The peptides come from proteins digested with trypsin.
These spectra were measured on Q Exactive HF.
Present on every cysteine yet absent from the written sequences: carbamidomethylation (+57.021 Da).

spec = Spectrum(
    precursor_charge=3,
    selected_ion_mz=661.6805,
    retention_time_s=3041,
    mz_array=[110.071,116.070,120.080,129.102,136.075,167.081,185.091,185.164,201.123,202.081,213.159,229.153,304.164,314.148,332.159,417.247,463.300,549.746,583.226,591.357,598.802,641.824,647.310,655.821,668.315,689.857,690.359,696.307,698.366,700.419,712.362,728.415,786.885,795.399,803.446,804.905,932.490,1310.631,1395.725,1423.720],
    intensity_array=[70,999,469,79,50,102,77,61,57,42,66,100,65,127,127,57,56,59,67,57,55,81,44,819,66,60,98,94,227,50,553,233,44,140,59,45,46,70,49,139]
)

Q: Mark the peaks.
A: 110.07 -> imm H, 116.07 -> y1, 120.08 -> imm F, 167.08 -> internal PS-H2O, 185.09 -> internal PS, 185.16 -> a2, 213.16 -> b2, 229.15 -> y2, 314.15 -> internal PSF-H2O, 332.16 -> internal PSF, 463.30 -> b4, 583.23 -> internal PPCNN, 591.36 -> b5, 598.80 -> b10++, 647.31 -> b11-NH3++, 655.82 -> b11++, 696.31 -> internal PPCNNI, 700.42 -> a6, 712.36 -> b12++, 728.42 -> b6, 795.40 -> b14-H2O++, 1310.63 -> b11, 1395.73 -> a12, 1423.72 -> b12

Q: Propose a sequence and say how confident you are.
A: VILHQHPPCNNIPSFLP - 99%

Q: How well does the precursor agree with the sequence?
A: m/z (calc) = 661.6805; error = 0.0 ppm.

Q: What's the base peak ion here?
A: At m/z 116.070: y1, corresponding to the last residue (P), charge 1+.

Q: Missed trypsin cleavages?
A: No missed sites.